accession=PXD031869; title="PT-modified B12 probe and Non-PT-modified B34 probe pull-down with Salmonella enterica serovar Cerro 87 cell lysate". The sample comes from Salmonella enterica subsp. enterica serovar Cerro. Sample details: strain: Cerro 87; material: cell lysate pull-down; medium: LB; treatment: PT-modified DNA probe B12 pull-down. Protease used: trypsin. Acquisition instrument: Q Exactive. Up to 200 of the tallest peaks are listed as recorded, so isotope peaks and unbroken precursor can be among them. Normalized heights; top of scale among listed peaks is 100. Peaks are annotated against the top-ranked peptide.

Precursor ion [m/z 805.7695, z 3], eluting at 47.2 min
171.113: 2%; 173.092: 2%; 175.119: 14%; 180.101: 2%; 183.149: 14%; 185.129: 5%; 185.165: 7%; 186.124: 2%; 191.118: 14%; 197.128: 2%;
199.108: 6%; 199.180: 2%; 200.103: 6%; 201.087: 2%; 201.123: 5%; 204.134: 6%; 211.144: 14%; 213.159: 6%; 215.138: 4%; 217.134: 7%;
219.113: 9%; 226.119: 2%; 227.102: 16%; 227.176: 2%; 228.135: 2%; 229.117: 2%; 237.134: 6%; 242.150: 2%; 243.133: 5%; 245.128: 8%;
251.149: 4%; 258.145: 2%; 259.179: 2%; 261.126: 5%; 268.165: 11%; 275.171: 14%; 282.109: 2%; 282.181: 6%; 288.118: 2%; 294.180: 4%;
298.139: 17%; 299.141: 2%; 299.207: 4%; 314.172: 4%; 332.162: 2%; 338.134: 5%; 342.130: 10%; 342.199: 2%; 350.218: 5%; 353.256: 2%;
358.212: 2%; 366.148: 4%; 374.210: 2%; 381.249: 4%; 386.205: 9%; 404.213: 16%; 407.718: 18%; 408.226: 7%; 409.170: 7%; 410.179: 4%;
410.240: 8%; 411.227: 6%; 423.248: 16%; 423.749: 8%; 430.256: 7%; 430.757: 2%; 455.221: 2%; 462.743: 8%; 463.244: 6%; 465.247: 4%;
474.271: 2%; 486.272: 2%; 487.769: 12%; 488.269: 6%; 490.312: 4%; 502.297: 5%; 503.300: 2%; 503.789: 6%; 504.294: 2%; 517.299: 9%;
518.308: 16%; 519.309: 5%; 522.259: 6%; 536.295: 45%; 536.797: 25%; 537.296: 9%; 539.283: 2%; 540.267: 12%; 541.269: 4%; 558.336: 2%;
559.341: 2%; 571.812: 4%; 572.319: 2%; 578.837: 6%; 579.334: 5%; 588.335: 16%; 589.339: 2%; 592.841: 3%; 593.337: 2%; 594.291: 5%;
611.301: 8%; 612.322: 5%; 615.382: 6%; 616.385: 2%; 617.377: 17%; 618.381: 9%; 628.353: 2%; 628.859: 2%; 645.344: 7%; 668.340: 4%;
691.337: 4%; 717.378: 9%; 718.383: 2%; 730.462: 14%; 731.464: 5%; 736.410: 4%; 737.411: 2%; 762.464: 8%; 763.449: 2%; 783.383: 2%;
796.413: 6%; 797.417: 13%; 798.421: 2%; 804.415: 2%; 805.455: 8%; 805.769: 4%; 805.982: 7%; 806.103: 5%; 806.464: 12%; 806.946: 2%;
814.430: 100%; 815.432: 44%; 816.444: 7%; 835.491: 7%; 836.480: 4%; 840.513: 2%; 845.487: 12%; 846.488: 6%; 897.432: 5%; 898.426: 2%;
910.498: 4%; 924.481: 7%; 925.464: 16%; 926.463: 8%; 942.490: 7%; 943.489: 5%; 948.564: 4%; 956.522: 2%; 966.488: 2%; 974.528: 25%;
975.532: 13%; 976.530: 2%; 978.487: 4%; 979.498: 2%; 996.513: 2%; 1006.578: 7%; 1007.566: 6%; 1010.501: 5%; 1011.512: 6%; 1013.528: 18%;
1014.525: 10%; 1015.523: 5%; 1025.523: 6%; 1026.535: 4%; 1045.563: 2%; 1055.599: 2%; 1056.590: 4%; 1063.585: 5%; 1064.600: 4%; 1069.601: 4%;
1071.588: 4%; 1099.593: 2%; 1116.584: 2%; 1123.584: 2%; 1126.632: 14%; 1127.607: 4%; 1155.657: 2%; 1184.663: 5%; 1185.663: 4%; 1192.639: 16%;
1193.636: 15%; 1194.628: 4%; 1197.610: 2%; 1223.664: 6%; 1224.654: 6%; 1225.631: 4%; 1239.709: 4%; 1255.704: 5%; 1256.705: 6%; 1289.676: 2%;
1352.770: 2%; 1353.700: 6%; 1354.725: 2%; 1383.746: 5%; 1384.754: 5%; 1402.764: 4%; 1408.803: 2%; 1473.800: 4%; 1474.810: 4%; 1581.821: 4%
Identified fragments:
y2-18: 186.124
a2: 191.118
y2: 204.134
b2: 219.113
int(APG): 226.119
y3-17: 258.145
int(PGI): 268.165
y3: 275.171
int(PLA): 282.181
int(PEA): 298.139
int(PEA)+i: 299.141
int(EAL): 314.172
int(DEP): 342.130
int(IHV): 350.218
int(PGII): 381.249
y4-18: 386.205
y4: 404.213
y8^2: 407.718
int(PLAQ): 410.240
int(EPLA): 411.227
y9-18^2: 462.743
y9-18^2+i: 463.244
int(HVID): 465.247
b5: 486.272
y5: 517.299
int(PGIIH): 518.308
int(PGIIH)+i: 519.309
int(PEALE): 540.267
int(PEALE)+i: 541.269
y6: 588.335
y6+i: 589.339
int(PEALEA): 611.301
int(PGIIHV): 617.377
int(PGIIHV)+i: 618.381
b12^2: 645.344
y13-17^2: 668.340
y7: 717.378
y7+i: 718.383
b7: 736.410
b7+i: 737.411
y8-18: 796.413
y8-17: 797.417
y8-17+i: 798.421
precursor^3: 805.769
precursor^3+i: 806.103
y8: 814.430
y8+i: 815.432
b8: 835.491
y9-18: 924.481
y9-17: 925.464
y9-17+i: 926.463
y9: 942.490
y9+i: 943.489
b9: 948.564
y18-18^2: 956.522
y10-17: 996.513
y10: 1013.528
y10+i: 1014.525
y10+2i: 1015.523
b10: 1063.585
b11: 1192.639
b11+i: 1193.636
y12: 1223.664
b12: 1289.676
b13: 1402.764
b14: 1473.800
b14+i: 1474.810
Peptide matches:
1. FAPGIIHVIDEPLAQPEALEAGK: 99%
Molecular formula: C111H175N27O33
Theoretical neutral mass: 2414.2846 Da
Share of listed intensity explained: 47%
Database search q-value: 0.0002
Residues the ladder does not order: F1-A2, P3-I5, I6-H7, G22-K23